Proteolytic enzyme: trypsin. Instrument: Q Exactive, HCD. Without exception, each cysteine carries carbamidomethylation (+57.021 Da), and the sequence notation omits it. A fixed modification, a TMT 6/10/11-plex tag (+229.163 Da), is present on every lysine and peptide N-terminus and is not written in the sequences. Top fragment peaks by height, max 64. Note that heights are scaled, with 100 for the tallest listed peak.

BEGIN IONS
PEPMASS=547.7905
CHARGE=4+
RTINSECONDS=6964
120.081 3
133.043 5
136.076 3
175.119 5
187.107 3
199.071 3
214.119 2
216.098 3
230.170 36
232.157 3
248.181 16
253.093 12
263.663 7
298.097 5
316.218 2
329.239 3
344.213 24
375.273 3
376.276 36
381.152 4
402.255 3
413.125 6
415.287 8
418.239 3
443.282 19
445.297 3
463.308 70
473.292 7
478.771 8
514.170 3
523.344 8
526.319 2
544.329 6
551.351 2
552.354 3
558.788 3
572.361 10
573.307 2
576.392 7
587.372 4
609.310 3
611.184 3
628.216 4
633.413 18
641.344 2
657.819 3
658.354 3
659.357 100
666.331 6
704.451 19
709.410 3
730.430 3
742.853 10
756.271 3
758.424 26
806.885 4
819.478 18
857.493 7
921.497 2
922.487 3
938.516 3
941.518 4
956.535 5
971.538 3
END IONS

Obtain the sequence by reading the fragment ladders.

The neutral mass calculated from the precursor m/z 547.7905 and charge 4+ is 2187.133 Da.

y-ion ladder, read starting at the C-terminus, from H2O plus a proton (19.018):
y1 376.276: +357.258 = K(+229.16)
y2 463.308: +87.032 = S
y3 576.392: +113.084 = L/I
y4 633.413: +57.021 = G
y5 704.451: +71.038 = A
y6 819.478: +115.027 = D
y7 956.535: +137.057 = H
Delta mass, final y ion to intact peptide (MH+): 1231.61 = unidentified residues

b series, read from the N-terminus, beginning at a proton (1.007):
b1 344.213: +343.206 = N with the terminal +229.16
b2 443.282: +99.069 = V
b3 544.329: +101.047 = T
b4 659.357: +115.028 = D
b5 758.424: +99.067 = V
b6 857.493: +99.069 = V
b7 971.538: +114.045 = N

The complement of y 956.535 lies 261.07 from b 971.538: a gap consistent with C(+57.02) + T, or M(+15.99) + N

Partial sequence: NVTDVVN[gap 261.07]HDAGLSK. Read L as L or I.

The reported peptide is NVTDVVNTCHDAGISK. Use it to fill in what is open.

The gap of 261.07 is TC(cam), calculated 261.078.
Its calculated mass is 2187.136 Da, and the precursor gives 2187.133.

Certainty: near certain
What each peak is: 133.043 -> C(cam) immonium, 214.119 -> int. VN, 216.098 -> int. NT, 230.170 -> cleaved tag, 232.157 -> y(2)++, 253.093 -> int. HD, 298.097 -> int. CH, 316.218 -> a(1), 344.213 -> b(1), 376.276 -> y(1), 381.152 -> int. HDAG, 413.125 -> int. CHD, 415.287 -> a(2), 443.282 -> b(2), 445.297 -> y(2)-H2O, 463.308 -> y(2), 478.771 -> y(7)++, 514.170 -> int. TCHD, 526.319 -> b(3)-H2O, 544.329 -> b(3), 558.788 -> y(8)++, 576.392 -> y(3), 609.310 -> y(9)++, 633.413 -> y(4), 641.344 -> b(4)-H2O, 657.819 -> y(10)-NH3++, 659.357 -> b(4), 666.331 -> y(10)++, 704.451 -> y(5), 730.430 -> a(5), 742.853 -> b(11)++, 758.424 -> b(5), 806.885 -> b(13)++, 819.478 -> y(6), 857.493 -> b(6), 956.535 -> y(7), 971.538 -> b(7)